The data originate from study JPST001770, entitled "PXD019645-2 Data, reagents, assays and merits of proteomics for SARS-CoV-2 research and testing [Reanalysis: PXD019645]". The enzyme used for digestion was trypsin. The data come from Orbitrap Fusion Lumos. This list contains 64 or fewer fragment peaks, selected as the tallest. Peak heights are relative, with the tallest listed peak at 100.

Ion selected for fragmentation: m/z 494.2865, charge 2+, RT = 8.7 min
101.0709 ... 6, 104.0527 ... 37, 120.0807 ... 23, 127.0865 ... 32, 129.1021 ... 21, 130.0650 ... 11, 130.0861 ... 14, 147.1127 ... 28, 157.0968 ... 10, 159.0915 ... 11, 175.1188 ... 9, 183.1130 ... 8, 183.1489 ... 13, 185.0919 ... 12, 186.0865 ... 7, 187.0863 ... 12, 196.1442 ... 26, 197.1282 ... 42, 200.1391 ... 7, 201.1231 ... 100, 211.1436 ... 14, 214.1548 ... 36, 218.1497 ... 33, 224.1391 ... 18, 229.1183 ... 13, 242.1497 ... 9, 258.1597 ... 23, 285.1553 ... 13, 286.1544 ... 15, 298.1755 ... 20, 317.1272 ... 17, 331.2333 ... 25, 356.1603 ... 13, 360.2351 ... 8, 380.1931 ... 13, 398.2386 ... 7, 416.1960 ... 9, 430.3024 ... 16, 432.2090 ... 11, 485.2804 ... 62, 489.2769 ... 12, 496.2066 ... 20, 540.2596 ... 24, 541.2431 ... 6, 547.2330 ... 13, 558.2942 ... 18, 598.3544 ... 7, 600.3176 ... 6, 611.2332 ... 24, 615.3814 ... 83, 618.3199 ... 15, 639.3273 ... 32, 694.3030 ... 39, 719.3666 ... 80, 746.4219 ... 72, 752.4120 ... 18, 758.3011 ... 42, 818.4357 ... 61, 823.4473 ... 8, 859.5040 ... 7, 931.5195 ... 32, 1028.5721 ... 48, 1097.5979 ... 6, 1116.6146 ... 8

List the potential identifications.
QLMGQVLAK (prob. 99%)

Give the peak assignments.
- y1, 147.1127
- y2, 218.1497
- y3, 331.2333
- y4, 430.3024
- y6, 615.3814
- y7, 746.4219
- y8, 859.5040
- b2, 242.1497
- y1-H2O, 129.1021
- y1-NH3, 130.0861
- y2-H2O, 200.1391
- y2-NH3, 201.1231
- y6-NH3, 598.3544
- b2-H2O, 224.1391
- b3-NH3, 356.1603
- b5-H2O, 540.2596
- b5-NH3, 541.2431
- b6-H2O, 639.3273
- b7-H2O, 752.4120
- b8-H2O, 823.4473
- a1, 101.0709
- a2, 214.1548
- precursor-H2O++, 485.2804
- int GQ, 186.0865
- int GQV, 285.1553
- int MGQ, 317.1272
- int GQVL, 398.2386
- int MGQV, 416.1960
- imm. M, 104.0527